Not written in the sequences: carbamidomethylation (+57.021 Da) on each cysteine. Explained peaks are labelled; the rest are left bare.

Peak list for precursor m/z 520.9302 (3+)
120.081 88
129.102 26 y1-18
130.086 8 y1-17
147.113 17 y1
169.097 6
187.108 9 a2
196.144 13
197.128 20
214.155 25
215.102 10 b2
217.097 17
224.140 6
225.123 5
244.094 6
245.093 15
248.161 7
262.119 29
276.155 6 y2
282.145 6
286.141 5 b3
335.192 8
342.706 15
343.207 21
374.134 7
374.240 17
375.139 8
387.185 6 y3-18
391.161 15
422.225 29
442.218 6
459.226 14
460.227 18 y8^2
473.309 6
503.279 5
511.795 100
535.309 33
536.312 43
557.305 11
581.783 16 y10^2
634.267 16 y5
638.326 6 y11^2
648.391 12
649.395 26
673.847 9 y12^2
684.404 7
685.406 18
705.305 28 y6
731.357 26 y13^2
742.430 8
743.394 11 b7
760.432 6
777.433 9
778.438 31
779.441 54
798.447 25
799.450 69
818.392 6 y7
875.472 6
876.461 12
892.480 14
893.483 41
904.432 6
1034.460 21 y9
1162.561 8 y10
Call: VDAIKDTLANDEEK
Match confidence: 99%
Runners-up: none found
Modifications: none
Calculated mass: 1559.7679 Da
Error: +0.6 ppm
Share of listed intensity explained: 21%
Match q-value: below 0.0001
Source protein: RuBisCO large subunit-binding protein subunit beta, chloroplastic (P08927)
Residues the ladder does not order: N10-E12
Probably mixed in: FNEIISSTK, 2+, precursor 519.78. Ions: 248.161 = y2; 262.119 = b2; 335.192 = y3; 391.161 = b3; 422.225 = y4; 535.309 = y5; 648.391 = y6; 777.433 = y7

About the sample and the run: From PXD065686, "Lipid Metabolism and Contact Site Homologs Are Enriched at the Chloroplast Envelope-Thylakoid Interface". Source organism: Lathyrus oleraceus. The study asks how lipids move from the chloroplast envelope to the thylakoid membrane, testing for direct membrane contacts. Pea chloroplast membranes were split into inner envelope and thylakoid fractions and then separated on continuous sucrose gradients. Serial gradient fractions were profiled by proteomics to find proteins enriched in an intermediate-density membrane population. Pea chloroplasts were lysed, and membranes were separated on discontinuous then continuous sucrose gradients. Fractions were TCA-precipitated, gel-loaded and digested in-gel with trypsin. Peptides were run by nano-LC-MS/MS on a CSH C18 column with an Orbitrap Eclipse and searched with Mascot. Sample details: material: chloroplast membrane fraction; extract: sucrose gradient membrane fraction, in-gel tryptic digest. Peptides were produced with trypsin as the protease. The experiment used Orbitrap Eclipse as its mass spectrometer.